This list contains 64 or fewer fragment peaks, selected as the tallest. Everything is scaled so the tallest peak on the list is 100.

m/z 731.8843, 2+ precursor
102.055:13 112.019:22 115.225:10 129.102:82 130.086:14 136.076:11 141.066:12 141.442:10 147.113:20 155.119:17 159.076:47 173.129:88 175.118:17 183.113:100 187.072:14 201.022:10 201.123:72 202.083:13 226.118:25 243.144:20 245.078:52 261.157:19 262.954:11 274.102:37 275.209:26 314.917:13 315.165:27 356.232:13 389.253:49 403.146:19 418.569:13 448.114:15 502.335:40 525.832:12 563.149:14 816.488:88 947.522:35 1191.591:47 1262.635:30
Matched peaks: 102.055 = Imm-E; 129.102 = y1-H2O; 130.086 = y1-NH3; 141.066 = int(SA-H2O); 147.113 = y1; 159.076 = int(SA); 173.129 = a2; 183.113 = b2-H2O; 187.072 = int(AD); 201.123 = b2; 202.083 = int(SN); 243.144 = int(NK); 245.078 = int(DE); 274.102 = int(SAD); 275.209 = y2; 315.165 = int(SNI); 389.253 = y3; 403.146 = int(SADE); 502.335 = y4; 816.488 = y7; 947.522 = y8; 1191.591 = y10; 1262.635 = y11
Candidate: LSADEMSNILNKK
How sure: firm
Theoretical neutral mass: 1461.7497 Da
Share of listed intensity explained: 80%
Backbone bonds with an ion: 8 of 12
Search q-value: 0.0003
Protein match: Acetate kinase (ackA, S5ZP21)
Measured neutral mass: 1461.754 Da
Residues whose order the peaks leave open: L1-S2, D4-E5, S7-I9

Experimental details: Sample conditions: organism: Treponema pedis; material: cell pellet. Proteolysis: trypsin. The peptides were measured on Q Exactive.